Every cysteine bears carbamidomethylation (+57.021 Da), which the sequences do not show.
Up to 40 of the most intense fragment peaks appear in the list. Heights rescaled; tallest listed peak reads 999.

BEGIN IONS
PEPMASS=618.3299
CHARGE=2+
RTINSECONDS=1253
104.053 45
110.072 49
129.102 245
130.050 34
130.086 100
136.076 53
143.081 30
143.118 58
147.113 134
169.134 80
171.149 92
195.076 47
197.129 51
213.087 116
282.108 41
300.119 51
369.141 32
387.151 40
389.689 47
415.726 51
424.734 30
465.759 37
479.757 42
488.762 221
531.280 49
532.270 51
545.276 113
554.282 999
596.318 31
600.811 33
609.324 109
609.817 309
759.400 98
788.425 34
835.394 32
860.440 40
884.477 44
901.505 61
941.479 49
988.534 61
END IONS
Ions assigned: [(609.817, "p-NH3 2+"), (129.102, "y1-H2O"), (147.113, "y1"), (213.087, "b2-H2O"), (545.276, "b9 2+"), (609.324, "p-H2O 2+"), (130.086, "y1-NH3"), (901.505, "y7-NH3"), (988.534, "y8-NH3"), (415.726, "b7 2+"), (300.119, "b3-H2O"), (941.479, "b8-NH3"), (104.053, "imm M"), (479.757, "b8 2+"), (387.151, "b4-H2O"), (130.050, "b1")]
Proposed peptides:
#1 [Acetyl]-STSSLRRQMK, 90%
Modifications: acetylation on the N-terminus; Calculated mass: 1234.6452 Da; Precursor mass error: +0.0 ppm; Backbone bonds with an ion: 4 of 9; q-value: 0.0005; Source protein: Epsin-1 (Epn1, Q80VP1); Taxon: Mus musculus

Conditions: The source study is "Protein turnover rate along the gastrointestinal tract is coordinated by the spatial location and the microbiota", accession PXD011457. The biological source of the sample is Mus musculus. Sample conditions: fraction: SAX fraction pH 11. Digested with trypsin. How were the ions fragmented? By HCD.